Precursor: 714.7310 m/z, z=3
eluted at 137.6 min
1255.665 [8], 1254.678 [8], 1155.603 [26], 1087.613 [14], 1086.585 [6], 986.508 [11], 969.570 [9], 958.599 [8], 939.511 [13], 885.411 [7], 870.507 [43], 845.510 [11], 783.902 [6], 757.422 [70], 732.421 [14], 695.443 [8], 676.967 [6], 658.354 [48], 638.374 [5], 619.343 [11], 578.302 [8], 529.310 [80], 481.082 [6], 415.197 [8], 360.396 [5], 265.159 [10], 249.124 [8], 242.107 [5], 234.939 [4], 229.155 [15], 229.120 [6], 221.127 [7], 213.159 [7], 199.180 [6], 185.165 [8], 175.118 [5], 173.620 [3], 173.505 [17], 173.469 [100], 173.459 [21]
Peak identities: 175.118 y1; 529.310 y5; 265.159 y5^2; 658.354 y6; 757.422 y7; 870.507 y8; 969.570 y9; 695.443 b6; 939.511 b8; 1086.585 b9; 1155.603 b10-H2O; 1254.678 b11-H2O; 1255.665 b11-NH3; 199.180 a2; 185.165 VL-CO internal; 213.159 VL internal; 229.120 VE internal
Hits: {"ILQLNLEDFSVLVEPGVTR": "very strong"}
Modified residues: none
Chemical formula: C97H160N24O30
Order not shown by the fragments: I1-L6, E7-D8, P15-T18

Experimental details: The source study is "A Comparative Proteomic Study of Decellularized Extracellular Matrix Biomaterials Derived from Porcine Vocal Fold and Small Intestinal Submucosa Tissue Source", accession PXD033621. Sample source (organism): Sus scrofa. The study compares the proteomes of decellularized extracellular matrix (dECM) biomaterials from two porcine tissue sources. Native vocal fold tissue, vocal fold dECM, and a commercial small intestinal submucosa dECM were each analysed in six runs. The sample: material: vocal fold; treatment: native (not decellularized). Protease used: trypsin. Analysis was carried out on Orbitrap Fusion.